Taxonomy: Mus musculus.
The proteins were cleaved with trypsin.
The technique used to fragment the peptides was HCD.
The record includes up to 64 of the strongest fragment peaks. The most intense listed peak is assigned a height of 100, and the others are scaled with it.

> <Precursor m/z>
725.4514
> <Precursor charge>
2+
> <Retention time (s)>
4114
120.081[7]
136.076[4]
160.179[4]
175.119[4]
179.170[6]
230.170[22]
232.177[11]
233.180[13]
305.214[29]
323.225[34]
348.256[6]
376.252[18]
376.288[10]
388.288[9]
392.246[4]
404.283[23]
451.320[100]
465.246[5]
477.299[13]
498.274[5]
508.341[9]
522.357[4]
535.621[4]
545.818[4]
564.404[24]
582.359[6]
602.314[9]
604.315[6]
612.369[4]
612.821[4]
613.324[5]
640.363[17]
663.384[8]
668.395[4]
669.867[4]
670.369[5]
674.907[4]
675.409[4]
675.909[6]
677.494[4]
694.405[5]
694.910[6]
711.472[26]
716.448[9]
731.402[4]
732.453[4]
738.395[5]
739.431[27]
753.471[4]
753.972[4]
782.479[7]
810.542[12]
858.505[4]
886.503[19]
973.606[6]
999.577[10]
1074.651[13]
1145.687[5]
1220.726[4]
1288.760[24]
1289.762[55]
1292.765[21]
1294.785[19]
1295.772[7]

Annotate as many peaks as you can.
y1 +K(+304.21) 451.320, y2 +L 564.404, y3 +F 711.472, y4 +V 810.542, y5 +Y 973.606, y6 +T 1074.651, b1 +(+304.21)-A 376.252, b2 +T 477.299, b3 +Y 640.363, b4 +V 739.431, b5 +F 886.503, b6 +L 999.577, a1 348.256, a3 612.369, a5 858.505, precursor-H2O++ 716.448, immonium F 120.081, immonium Y 136.076, intact tag 305.214

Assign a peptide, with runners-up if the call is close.
(+304.21)-ATYVFLK(+304.21) 99%

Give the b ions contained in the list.
b1, b2, b3, b4, b5 and b6.

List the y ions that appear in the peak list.
y1, y2, y3, y4, y5 and y6.

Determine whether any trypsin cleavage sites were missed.
No.

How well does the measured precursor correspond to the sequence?
The m/z calculates to 725.4517, so the error is -0.4 ppm.